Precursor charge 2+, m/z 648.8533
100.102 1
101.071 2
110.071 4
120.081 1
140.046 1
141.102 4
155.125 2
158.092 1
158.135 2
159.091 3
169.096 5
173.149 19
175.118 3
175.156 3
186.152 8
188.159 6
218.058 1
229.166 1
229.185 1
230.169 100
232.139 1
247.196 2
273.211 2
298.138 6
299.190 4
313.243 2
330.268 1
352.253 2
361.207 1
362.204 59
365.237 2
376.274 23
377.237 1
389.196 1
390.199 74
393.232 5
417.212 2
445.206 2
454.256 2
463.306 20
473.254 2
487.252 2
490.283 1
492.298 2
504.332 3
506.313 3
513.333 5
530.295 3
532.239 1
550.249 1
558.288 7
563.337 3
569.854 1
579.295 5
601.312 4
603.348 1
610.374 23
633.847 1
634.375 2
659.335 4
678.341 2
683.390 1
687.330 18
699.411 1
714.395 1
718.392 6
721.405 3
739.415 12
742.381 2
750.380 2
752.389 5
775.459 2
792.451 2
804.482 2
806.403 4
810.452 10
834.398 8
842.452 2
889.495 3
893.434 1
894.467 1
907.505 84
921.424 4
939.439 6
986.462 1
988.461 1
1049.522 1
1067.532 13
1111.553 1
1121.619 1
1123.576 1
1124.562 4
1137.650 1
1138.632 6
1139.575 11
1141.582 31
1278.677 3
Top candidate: [TMT6plex]-C[Carbamidomethyl]PAEFSK[TMT6plex]
Chance of being right: 99%
Chemical formula: C52[13C]8H95N11[15N]2O16S
Monoisotopic mass: 1295.6950 Da
Error: -2.2 ppm
Share of listed intensity explained: 68%
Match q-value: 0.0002
Taxon: Nematostella vectensis
Precursor neutral mass: 1295.692 Da
Residues the ladder does not order: none
Marked peaks:
230.169  whole tag
907.505  y6+
390.199  b1+
362.204  a1+
610.374  y3+
376.274  y1+
463.306  y2+
687.330  b4+
739.415  y4+
810.452  y5+
834.398  b5+
558.288  b3+
298.138  PAE internal
169.096  PA internal
921.424  b6+
806.403  a5+
659.335  a4+
141.102  PA-CO internal
889.495  y6-H2O+
530.295  a3+
721.405  y4-H2O+
487.252  b2+
445.206  PAEF internal
454.256  y6++
893.434  a6+
361.207  y4-H2O++
532.239  PAEFS internal
120.081  immonium F

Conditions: Sample organism: Nematostella vectensis. Conditions of this sample: material: decellularized mesoglea (extracellular matrix). The proteins had been digested by trypsin. Instrument of acquisition: Q Exactive.